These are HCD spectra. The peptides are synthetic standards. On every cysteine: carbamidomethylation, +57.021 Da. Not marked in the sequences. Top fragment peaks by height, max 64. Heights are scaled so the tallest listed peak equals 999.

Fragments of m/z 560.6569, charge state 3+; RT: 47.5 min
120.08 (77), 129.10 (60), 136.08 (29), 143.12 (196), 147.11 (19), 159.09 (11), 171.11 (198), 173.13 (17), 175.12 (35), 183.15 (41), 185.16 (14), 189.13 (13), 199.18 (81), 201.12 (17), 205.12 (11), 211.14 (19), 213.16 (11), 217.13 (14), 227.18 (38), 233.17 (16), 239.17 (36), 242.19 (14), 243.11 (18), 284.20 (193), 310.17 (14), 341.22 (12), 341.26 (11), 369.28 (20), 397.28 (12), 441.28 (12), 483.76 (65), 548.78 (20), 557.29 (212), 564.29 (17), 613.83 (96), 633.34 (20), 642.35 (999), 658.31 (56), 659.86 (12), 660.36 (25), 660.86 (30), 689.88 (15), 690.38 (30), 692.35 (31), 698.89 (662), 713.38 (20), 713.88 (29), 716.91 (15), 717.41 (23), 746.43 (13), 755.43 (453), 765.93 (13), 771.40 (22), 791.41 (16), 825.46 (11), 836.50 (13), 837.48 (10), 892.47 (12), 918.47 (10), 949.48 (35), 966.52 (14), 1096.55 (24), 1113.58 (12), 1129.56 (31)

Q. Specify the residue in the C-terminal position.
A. Arginine, R.

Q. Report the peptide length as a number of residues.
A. The peptide is 15 residues long.

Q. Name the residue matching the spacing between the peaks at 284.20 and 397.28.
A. Gap of 113.08 observed, consistent with residue mass 113.08 for leucine or isoleucine (L/I).

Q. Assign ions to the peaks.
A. 120.08: F immonium, 136.08: Y immonium, 143.12: a2, 171.11: b2, 173.13: int. TV-CO, 175.12: y1, 185.16: int. VI-CO, 199.18: int. IL-CO, 201.12: int. TV, 213.16: int. VI, 227.18: int. IL, 284.20: b3, 369.28: a4, 397.28: b4, 483.76: y8++, 548.78: y9-NH3++, 557.29: y9++, 564.29: y4-NH3, 613.83: y10++, 633.34: y11-H2O++, 642.35: y11++, 689.88: y12-H2O++, 690.38: y12-NH3++, 692.35: y5-NH3, 698.89: y12++, 746.43: y13-H2O++, 755.43: y13++, 791.41: y6-NH3, 892.47: y7-NH3, 949.48: y8-NH3, 1096.55: y9-NH3, 1113.58: y9

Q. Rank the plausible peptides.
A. AVILGIFGTVQYRSR
Probability: 99%